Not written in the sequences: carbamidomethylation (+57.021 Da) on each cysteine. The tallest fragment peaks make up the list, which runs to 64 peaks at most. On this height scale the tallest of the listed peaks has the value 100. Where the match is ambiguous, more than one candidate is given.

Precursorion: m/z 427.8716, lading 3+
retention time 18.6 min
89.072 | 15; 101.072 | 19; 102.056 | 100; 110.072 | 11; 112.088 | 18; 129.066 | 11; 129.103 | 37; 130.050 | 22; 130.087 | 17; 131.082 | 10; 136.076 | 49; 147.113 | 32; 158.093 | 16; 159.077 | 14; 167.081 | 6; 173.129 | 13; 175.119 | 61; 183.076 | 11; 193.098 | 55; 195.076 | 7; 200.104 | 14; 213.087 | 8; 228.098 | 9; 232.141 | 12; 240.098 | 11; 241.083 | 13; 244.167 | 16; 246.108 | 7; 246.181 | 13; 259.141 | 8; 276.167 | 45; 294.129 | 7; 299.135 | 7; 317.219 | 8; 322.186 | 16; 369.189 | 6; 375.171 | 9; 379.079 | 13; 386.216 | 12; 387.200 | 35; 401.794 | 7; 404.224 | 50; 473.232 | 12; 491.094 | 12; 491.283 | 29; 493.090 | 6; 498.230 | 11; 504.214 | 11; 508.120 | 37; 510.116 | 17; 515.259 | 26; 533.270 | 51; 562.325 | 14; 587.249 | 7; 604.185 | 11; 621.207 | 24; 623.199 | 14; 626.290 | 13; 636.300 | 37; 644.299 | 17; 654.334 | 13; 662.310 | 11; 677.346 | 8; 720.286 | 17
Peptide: KMDETDASSAVK
Confidence in the match: good, 90%
Molecular formula: C51H88N14O22S
Matched intensity: 25%
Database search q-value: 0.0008
Organism: Homo sapiens
Interpreted peaks: E immonium 102.056, y1-H2O 129.103, y1 147.113, y5 491.283, b6 720.286, y1-NH3 130.087, y6 562.325, y2 246.181, b4 504.214, b3 375.171, y3 317.219, y7 677.346, b5-H2O 587.249, b5-H2O++ 294.129

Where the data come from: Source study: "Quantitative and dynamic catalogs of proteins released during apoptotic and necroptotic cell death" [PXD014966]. The sample was sourced from Homo sapiens. The sample: time: 7 h; method: label-free. The proteins were cleaved with trypsin. Method used for fragmentation: HCD.